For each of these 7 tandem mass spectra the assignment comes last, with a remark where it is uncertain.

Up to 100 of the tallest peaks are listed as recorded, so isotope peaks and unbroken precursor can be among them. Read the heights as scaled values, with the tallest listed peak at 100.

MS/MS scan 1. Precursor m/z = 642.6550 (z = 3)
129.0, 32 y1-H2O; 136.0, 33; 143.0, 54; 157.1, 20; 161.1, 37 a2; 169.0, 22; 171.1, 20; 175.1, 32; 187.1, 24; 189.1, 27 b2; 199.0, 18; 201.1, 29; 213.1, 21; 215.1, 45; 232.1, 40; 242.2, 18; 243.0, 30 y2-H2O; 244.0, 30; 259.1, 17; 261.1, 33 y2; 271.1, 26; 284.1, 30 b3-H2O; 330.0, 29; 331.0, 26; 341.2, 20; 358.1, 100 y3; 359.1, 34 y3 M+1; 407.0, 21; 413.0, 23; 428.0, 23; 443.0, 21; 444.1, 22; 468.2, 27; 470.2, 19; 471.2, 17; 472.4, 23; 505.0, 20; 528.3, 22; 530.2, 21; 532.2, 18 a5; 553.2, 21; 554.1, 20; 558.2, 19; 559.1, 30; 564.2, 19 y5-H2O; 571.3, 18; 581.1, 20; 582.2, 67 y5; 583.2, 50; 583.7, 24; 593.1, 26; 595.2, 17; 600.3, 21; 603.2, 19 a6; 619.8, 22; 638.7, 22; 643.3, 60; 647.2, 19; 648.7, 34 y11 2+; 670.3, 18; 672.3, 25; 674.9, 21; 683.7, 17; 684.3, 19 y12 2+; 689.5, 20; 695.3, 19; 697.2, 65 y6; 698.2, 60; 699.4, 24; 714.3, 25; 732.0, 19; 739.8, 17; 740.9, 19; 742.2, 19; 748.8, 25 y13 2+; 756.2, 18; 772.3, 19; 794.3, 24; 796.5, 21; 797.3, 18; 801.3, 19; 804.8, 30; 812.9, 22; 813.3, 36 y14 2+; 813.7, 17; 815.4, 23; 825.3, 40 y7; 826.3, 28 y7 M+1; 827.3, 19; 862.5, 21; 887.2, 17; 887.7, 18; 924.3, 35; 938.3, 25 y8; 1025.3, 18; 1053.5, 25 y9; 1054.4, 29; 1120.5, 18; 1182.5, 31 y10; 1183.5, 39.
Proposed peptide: STLEEAIEDIKN(+0.98)SHPNK (prob. 95%)
PTMs: deamidation on N12 | Mass error: +2.8 ppm

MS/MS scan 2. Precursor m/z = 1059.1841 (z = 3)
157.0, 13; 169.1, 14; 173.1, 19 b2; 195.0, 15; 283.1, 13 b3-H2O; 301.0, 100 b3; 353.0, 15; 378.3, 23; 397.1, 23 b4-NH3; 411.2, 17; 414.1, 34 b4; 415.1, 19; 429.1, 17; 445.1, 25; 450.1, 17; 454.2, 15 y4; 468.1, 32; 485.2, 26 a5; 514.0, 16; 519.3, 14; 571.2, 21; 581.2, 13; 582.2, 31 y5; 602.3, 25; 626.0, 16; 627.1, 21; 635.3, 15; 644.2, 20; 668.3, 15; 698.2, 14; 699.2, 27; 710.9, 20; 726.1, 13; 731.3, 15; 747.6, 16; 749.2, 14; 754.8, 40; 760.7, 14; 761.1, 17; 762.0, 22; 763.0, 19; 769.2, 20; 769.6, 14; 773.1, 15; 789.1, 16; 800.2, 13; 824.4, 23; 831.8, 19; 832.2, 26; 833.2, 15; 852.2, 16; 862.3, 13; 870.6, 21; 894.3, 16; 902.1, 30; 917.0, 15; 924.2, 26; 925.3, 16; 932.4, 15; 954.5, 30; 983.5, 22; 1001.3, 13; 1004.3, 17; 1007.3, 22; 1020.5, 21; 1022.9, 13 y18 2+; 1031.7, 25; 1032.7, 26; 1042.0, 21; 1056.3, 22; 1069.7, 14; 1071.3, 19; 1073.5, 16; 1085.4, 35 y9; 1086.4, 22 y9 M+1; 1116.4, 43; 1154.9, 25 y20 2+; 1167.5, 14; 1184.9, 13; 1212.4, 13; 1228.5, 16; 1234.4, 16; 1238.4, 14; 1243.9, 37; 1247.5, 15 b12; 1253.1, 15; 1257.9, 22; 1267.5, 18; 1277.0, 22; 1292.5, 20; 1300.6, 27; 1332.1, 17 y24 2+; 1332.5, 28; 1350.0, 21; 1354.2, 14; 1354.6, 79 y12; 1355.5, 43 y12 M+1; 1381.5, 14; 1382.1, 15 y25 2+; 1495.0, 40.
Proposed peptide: N(+0.98)GQLVIGANYTDEM(+15.99)GLKPGDEFNIQLGHK (prob. 98%)
PTMs: deamidation on N1 and oxidation on M14 | Mass error: +0.4 ppm

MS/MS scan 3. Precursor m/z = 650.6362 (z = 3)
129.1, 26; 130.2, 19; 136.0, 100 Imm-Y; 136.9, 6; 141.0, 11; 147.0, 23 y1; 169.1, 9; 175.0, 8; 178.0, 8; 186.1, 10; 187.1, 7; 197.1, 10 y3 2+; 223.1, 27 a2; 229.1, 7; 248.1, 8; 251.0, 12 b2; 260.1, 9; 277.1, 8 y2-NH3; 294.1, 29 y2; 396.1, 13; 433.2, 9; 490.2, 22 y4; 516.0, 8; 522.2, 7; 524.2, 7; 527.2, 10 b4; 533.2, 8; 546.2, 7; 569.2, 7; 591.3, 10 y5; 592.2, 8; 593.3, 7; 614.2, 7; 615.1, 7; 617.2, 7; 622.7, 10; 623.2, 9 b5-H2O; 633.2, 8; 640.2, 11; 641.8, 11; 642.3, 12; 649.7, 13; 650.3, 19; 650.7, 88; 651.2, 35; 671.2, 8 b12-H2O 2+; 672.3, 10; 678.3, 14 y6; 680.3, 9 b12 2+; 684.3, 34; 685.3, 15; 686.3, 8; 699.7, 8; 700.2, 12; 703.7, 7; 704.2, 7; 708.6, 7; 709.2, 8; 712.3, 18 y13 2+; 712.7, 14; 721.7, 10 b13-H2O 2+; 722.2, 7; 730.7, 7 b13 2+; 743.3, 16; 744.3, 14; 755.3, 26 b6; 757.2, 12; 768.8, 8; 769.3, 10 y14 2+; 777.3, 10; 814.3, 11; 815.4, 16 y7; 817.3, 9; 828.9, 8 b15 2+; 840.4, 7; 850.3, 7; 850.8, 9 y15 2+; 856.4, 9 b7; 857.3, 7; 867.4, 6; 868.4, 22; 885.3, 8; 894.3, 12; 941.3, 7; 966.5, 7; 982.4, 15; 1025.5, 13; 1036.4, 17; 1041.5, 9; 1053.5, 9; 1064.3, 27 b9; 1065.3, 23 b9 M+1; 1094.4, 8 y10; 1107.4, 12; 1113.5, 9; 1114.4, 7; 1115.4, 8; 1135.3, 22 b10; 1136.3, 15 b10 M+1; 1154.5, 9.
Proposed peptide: YSYLNNTGEAHSTPVFK with a sodium ion in place of a proton (+21.982 Da) (unlocalised) (prob. 90%)

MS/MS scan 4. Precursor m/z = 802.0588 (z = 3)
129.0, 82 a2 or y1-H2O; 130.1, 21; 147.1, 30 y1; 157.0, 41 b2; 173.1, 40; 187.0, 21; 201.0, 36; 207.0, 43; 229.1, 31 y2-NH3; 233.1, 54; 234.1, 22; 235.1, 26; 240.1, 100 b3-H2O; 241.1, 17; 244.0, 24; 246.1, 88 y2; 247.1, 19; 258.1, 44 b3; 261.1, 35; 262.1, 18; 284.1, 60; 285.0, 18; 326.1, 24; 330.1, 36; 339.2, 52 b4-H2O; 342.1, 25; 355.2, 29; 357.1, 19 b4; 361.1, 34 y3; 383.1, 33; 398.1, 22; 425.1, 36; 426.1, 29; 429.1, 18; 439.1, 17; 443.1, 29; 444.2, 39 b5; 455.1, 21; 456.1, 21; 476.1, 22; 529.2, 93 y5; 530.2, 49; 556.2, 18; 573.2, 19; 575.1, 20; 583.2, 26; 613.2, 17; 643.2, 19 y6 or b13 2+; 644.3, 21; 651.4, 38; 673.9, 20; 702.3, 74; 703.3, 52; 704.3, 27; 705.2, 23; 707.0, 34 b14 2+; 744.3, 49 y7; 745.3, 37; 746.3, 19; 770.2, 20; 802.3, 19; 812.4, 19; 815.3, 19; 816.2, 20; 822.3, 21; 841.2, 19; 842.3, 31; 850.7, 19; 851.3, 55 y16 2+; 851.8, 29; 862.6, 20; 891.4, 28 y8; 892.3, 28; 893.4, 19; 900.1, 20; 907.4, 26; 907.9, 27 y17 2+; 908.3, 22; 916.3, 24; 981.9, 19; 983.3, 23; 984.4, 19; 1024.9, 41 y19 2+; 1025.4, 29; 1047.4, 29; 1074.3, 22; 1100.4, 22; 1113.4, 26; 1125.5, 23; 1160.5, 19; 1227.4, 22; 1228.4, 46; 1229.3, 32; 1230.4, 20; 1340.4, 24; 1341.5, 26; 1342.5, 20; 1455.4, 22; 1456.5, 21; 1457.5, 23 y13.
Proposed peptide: GVTVSFLGGELDSQTFTNPADVK + a sodium ion in place of a proton (+21.982 Da) (site open) (prob. 90%)

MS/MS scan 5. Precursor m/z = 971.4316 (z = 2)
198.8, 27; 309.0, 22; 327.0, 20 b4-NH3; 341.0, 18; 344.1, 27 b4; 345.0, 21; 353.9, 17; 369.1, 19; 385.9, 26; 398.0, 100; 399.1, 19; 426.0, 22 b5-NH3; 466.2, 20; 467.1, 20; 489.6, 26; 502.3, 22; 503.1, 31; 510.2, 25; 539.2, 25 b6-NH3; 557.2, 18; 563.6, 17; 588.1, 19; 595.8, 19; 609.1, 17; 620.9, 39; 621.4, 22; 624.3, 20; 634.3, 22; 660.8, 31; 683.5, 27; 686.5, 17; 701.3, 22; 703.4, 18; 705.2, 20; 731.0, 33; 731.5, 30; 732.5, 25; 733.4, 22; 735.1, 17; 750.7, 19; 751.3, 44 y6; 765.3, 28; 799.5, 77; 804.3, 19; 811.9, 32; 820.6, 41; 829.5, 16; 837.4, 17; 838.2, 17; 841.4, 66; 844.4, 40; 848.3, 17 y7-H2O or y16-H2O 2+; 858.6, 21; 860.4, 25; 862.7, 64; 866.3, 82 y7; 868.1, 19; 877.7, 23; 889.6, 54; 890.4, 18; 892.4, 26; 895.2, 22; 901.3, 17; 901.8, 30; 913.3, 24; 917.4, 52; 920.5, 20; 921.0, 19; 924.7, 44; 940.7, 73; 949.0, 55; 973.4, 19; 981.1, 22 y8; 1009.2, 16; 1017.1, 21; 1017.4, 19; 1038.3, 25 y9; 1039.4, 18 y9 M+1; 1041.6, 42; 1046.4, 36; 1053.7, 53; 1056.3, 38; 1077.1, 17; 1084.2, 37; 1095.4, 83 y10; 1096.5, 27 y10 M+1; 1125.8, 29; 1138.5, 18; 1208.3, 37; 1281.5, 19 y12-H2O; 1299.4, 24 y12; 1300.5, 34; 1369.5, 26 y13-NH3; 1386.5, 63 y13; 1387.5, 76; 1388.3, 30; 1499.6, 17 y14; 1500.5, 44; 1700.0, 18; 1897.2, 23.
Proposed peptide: GGNDVISGFGGN(+0.98)DELYGNR (prob. 95%)
PTMs: deamidation on N12 | Mass error: -0.7 ppm

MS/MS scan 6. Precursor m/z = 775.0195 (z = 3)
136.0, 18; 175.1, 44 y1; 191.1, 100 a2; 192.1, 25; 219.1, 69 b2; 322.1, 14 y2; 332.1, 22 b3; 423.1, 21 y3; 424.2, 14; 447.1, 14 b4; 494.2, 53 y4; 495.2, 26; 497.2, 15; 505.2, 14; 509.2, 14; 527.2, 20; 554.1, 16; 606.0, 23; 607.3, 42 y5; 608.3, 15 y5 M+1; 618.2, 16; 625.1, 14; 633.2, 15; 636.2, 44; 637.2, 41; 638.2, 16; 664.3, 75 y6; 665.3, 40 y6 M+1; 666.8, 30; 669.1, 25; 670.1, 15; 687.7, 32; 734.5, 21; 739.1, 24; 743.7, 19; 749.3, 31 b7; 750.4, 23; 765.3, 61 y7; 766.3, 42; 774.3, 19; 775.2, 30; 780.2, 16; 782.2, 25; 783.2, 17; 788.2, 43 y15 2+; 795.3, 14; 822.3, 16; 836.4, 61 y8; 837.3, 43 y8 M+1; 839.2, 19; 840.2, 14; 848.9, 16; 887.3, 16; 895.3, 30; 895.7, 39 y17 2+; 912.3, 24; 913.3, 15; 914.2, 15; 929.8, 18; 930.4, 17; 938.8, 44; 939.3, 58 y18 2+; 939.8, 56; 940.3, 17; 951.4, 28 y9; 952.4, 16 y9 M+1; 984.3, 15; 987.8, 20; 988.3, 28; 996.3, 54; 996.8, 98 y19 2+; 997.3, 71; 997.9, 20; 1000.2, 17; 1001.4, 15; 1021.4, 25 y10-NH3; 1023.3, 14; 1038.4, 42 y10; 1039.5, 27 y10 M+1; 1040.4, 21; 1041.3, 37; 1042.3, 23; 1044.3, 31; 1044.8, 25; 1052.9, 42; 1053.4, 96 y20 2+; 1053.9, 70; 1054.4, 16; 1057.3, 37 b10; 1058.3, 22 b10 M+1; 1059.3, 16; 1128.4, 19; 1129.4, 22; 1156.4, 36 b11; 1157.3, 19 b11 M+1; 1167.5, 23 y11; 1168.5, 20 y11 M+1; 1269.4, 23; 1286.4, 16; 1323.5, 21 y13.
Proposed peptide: AFLDSSQNDGVESDATGIATFR with a sodium ion in place of a proton (+21.982 Da) (unlocalised) (prob. 90%)

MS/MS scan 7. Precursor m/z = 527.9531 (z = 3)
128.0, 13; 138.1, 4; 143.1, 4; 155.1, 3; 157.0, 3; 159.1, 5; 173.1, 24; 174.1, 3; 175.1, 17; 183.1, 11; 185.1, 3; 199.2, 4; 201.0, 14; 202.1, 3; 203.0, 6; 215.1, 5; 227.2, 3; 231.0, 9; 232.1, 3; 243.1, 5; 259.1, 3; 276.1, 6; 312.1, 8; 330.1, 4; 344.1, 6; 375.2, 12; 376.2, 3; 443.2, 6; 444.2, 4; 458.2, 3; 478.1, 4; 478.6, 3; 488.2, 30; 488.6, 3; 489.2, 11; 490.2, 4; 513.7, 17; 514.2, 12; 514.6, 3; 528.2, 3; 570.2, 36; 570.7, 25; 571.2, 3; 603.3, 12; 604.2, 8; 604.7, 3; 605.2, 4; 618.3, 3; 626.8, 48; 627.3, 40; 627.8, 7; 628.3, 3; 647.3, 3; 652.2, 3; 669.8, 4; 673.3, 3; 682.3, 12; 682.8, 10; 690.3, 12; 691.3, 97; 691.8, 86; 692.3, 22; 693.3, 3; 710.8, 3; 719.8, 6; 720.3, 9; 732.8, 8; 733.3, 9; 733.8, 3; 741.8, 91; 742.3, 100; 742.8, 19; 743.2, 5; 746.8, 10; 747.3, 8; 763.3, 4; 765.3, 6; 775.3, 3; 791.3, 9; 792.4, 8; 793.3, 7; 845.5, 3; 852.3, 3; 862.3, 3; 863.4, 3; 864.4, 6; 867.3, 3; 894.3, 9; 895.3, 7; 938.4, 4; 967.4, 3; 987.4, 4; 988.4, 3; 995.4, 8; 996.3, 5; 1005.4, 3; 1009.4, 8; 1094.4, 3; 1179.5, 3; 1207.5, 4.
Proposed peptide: no reliable match

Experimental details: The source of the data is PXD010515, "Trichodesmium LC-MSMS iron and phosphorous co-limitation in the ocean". organism=Trichodesmium erythraeum IMS101. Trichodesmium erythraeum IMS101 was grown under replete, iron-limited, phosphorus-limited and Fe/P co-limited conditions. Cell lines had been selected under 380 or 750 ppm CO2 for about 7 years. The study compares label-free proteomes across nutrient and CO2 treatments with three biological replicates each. The sample: strain: IMS101. Digestion of the proteins employed trypsin. Acquired on Orbitrap Fusion. Expect fragment mass errors of up to 0.5 m/z.